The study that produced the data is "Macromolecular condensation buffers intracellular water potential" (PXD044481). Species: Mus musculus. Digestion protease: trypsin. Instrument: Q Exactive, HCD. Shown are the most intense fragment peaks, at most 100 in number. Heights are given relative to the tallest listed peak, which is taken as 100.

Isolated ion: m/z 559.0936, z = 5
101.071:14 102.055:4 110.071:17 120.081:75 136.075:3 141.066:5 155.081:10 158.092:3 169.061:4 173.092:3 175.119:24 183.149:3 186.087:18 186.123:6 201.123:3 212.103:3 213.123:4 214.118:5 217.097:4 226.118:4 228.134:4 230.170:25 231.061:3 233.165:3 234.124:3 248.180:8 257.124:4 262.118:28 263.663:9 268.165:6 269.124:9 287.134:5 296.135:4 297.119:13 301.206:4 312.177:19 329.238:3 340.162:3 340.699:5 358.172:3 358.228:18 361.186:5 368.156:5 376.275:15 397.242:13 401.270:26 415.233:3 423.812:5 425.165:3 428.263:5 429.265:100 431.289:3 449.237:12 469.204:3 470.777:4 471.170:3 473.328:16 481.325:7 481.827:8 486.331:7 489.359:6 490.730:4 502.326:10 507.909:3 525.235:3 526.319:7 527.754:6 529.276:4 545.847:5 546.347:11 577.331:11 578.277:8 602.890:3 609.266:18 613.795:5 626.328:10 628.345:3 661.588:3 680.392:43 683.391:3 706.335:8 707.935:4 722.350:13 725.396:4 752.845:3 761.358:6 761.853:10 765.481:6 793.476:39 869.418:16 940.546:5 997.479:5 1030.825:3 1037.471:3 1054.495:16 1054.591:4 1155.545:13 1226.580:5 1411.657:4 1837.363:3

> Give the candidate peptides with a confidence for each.
(+229.16)-AGAPPGLFNVVQGGAATGQFLC(+57.02)HHR
Confidence in the match: near certain

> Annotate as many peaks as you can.
175.119 y(1)+, 312.177 y(2)+, 449.237 y(3)+, 609.266 y(4)+, 722.350 y(5)+, 869.418 y(6)+, 997.479 y(7)+, 1054.495 y(8)+, 527.754 y(8)++, 1155.545 y(9)+, 578.277 y(9)++, 1226.580 y(10)+, 613.795 y(10)++, 1411.657 y(13)+, 706.335 y(13)++, 301.206 b(1)+, 358.228 b(2)+, 429.265 b(3)+, 526.319 b(4)+, 680.392 b(6)+, 793.476 b(7)+, 940.546 b(8)+, 1054.591 b(9)+, 158.092 y(1)-NH3+, 490.730 y(7)-NH3++, 1037.471 y(8)-NH3+, 761.358 y(14)-H2O++, 761.853 y(14)-NH3++, 401.270 a(3)+, 765.481 a(7)+, 155.081 PG internal, 173.092 AT internal, 186.087 QG internal, 186.123 NV-CO internal, 214.118 NV internal, 226.118 GAP internal, 228.134 VQ internal, 234.124 FN-CO internal, 257.124 GGAA internal, 262.118 FN internal, 268.165 PGL internal, 269.124 TGQ-H2O internal, 287.134 TGQ internal, 358.172 ATGQ internal, 361.186 FNV internal, 415.233 PGLF internal, 529.276 PGLFN internal, 626.328 PPGLFN internal, 628.345 PGLFNV internal, 101.071 imm(Q), 110.071 imm(H), 120.081 imm(F), 230.170 cleaved tag

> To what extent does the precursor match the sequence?
The theoretical value, m/z 559.0941, yields a relative error of -0.8 ppm.

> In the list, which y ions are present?
y1, y2, y3, y4, y5, y6, y7, y8, y9, y10 and y13.

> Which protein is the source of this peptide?
4-trimethylaminobutyraldehyde dehydrogenase (Aldh9a1, Q9JLJ2), residues 199 to 223.

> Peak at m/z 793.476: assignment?
m/z 793.476 represents b(7)+, namely the first 7 residues (AGAPPGL), charge 1+.